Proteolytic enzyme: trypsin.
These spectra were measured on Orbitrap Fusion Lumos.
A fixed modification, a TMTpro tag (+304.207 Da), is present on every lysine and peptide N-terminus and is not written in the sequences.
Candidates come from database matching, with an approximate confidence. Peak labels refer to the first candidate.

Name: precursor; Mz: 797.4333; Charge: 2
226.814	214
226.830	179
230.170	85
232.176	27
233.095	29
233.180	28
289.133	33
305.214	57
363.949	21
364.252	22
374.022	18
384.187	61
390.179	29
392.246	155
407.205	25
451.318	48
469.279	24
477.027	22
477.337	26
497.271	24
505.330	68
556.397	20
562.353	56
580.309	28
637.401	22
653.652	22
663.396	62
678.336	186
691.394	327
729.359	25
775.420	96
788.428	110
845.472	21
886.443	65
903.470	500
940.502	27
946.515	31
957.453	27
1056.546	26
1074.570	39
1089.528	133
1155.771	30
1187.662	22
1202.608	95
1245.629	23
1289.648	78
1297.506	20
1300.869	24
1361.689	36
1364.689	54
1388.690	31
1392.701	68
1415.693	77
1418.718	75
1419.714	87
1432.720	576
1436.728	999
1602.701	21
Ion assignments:
- 407.205: y3
- 903.470: y8
- 1089.528: y10
- 1202.608: y11
- 392.246: b1
- 505.330: b2
- 562.353: b3
- 691.394: b4
- 845.472: b6
- 946.515: b7
- 1074.570: b8
- 1187.662: b9
- 289.133: y2-NH3
- 390.179: y3-NH3
- 886.443: y8-NH3
- 1056.546: b8-H2O
- 364.252: a1
- 477.337: a2
- 663.396: a4
- 788.428: p-H2O(2+)
- 384.187: int PGTQ
- 497.271: int PGTQL
- 305.214: tag ion
Top candidate: SIGEPGTQLTMR
Conf.: 99%
PTMs: only the fixed ones | Monoisotopic mass: 1592.8517 Da | Precursor error: +0.2 ppm | Share of listed intensity explained: 37% | Bonds covered: 8 of 11 | Source protein: DNA-directed RNA polymerase subunit beta' (rpoC, Q6MJ10) | Species: Bdellovibrio bacteriovorus | Order taken from the database: P5-G6, T10-R12